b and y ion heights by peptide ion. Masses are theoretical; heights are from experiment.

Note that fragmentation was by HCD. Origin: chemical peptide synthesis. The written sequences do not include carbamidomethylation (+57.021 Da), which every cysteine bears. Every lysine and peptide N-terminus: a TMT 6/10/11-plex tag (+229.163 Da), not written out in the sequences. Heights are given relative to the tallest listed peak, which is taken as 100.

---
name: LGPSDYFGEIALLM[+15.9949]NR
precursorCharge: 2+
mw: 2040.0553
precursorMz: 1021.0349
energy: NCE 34
mz_array: [175.1190, 289.1619, 343.2543, 400.2757, 436.1973, 497.3285, 549.2814, 584.3605, 662.3654, 699.3875, 733.4025, 846.4866, 862.4508, 975.5292, 1009.5192, 1032.5507, 1066.5406, 1179.6190, 1195.5833, 1308.6674, 1342.6824, 1379.7045, 1492.7885, 1605.8726, 1641.7941, 1698.8156]
intensity_array: [22, 13, 100, 55, 6, 3, 5, 6, 5, 96, 6, 7, 14, 4, 12, 6, 5, 3, 18, 6, 10, 9, 5, 2, 1, 3]
label: ["y1", "y2", "b1", "b2", "y3", "b3", "y4", "b4", "y5", "b5", "y6", "y7", "b6", "y8", "b7", "y9", "b8", "y10", "b9", "b10", "y11", "b11", "b12", "b13", "y14", "y15"]

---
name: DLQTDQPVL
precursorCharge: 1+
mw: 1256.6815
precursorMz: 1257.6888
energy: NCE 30
mz_array: [328.2231, 345.1971, 456.2816, 458.2812, 586.3398, 687.3875, 802.4144, 930.4730, 1027.5258, 1126.5941]
intensity_array: [4, 12, 1, 13, 27, 14, 100, 89, 9, 23]
label: ["y3", "b1", "y4", "b2", "b3", "b4", "b5", "b6", "b7", "b8"]

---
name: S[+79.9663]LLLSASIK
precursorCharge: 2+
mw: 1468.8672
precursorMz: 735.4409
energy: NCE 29
mz_array: [376.2757, 397.1686, 489.3598, 510.2526, 576.3918, 623.3367, 647.4290, 734.4610, 736.4208, 823.4528, 847.5450, 894.4899, 960.6291, 981.5219, 1073.7131, 1094.6060]
intensity_array: [57, 50, 18, 9, 35, 50, 38, 100, 67, 4, 51, 4, 25, 3, 30, 3]
label: ["y1", "b1", "y2", "b2", "y3", "b3", "y4", "y5", "b4", "b5", "y6", "b6", "y7", "b7", "y8", "b8"]

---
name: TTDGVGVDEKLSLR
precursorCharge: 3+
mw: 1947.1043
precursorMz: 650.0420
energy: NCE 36
mz_array: [175.1190, 331.2179, 423.2921, 487.8134, 488.3191, 547.2925, 604.3140, 623.3718, 701.4168, 703.3824, 730.9035, 758.9302, 760.4039, 787.4455, 809.4541, 830.9615, 859.4723, 887.5035, 974.4992, 1089.6465, 1245.7365]
intensity_array: [46, 15, 23, 92, 38, 62, 23, 15, 100, 15, 23, 8, 31, 15, 23, 23, 8, 38, 38, 8, 15]
label: ["y1", "b1", "y5^2+", "y6^2+", "y4", "b3", "b4", "y9^2+", "y11^2+", "b5", "b10^2+", "y12^2+", "b6", "b11^2+", "y13^2+", "b12^2+", "b7", "b13^2+", "b8", "y7", "y9"]

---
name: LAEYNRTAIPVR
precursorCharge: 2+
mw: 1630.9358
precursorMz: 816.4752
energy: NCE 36
mz_array: [175.1190, 343.2543, 371.2401, 414.2914, 463.7802, 484.3242, 488.7743, 543.3340, 545.3118, 555.3613, 574.8167, 631.3588, 645.3517, 656.4090, 679.8851, 706.3973, 729.4193, 820.4402, 976.5413, 1089.6163, 1148.6261, 1261.7102, 1457.8314]
intensity_array: [100, 56, 28, 14, 4, 3, 3, 22, 19, 8, 15, 22, 7, 12, 11, 8, 21, 7, 6, 7, 10, 24, 38]
label: ["y1", "b1", "y3", "b2", "y8^2+", "y4", "b6^2+", "b3", "y9^2+", "y5", "b8^2+", "b9^2+", "y11^2+", "y6", "b10^2+", "b4", "b11^2+", "b5", "b6", "y9", "b8", "b9", "b11"]

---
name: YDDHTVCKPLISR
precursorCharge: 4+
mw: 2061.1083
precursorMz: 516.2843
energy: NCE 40
mz_array: [175.1190, 262.1510, 293.1896, 375.2350, 380.6768, 393.2336, 431.2007, 471.8185, 480.7349, 488.3191, 493.2552, 508.2605, 551.8339, 557.3013, 585.3719, 601.3680, 623.2874, 651.8919, 720.4213, 760.3463, 861.3940, 1102.6604]
intensity_array: [22, 5, 1, 5, 22, 7, 10, 9, 1, 5, 2, 32, 35, 1, 32, 27, 100, 24, 1, 4, 1, 2]
label: ["y1", "y2", "y5^2+", "y3", "b4^2+", "b1", "b5^2+", "y6^2+", "b6^2+", "y4", "b8^3+", "b2", "y7^2+", "y12^3+", "y5", "y8^2+", "b3", "y9^2+", "y10^2+", "b4", "b5", "y7"]

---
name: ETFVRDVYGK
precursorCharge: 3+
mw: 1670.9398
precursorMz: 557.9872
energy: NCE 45
mz_array: [359.2128, 376.2757, 431.7528, 433.2972, 460.2605, 489.2663, 596.3605, 606.8505, 607.3289, 657.3744, 695.4290, 706.3973, 810.4559]
intensity_array: [43, 23, 10, 100, 54, 42, 80, 8, 98, 25, 25, 34, 23]
label: ["b1", "y1", "b5^2+", "y2", "b2", "b6^2+", "y3", "y8^2+", "b3", "y9^2+", "y4", "b4", "y5"]

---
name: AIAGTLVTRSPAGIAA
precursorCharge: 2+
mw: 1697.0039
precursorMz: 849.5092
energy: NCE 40
mz_array: [161.0921, 301.2073, 414.2914, 485.3285, 499.2875, 542.3500, 556.8531, 600.3691, 643.3976, 684.4141, 712.9248, 742.4206, 756.4817, 769.4668, 804.9854, 843.4683, 855.5501, 956.5978, 1055.6207, 1156.6685, 1213.6899, 1284.7271, 1397.8110]
intensity_array: [6, 100, 43, 25, 9, 18, 18, 6, 24, 5, 20, 6, 27, 7, 10, 9, 26, 11, 6, 6, 29, 33, 22]
label: ["y2", "b1", "b2", "b3", "y6", "b4", "b9^2+", "b10^2+", "b5", "b12^2+", "b13^2+", "y8", "b6", "b14^2+", "b15^2+", "y9", "b7", "b8", "y11", "y12", "y13", "y14", "y15"]

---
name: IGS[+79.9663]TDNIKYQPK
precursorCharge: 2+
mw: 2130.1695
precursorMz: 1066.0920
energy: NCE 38
mz_array: [343.2543, 376.2757, 400.2757, 473.3285, 601.3871, 617.8998, 674.9213, 684.3704, 732.4348, 764.4504, 782.9586, 783.3487, 897.3917, 1121.7083, 1234.7924, 1348.8353]
intensity_array: [20, 14, 11, 100, 11, 3, 16, 2, 2, 14, 3, 3, 2, 8, 2, 6]
label: ["b1", "y1", "b2", "y2", "y3", "y6^2+", "y7^2+", "b8^2+", "y8^2+", "y4", "y9^2+", "b5", "b6", "y5", "y6", "y7"]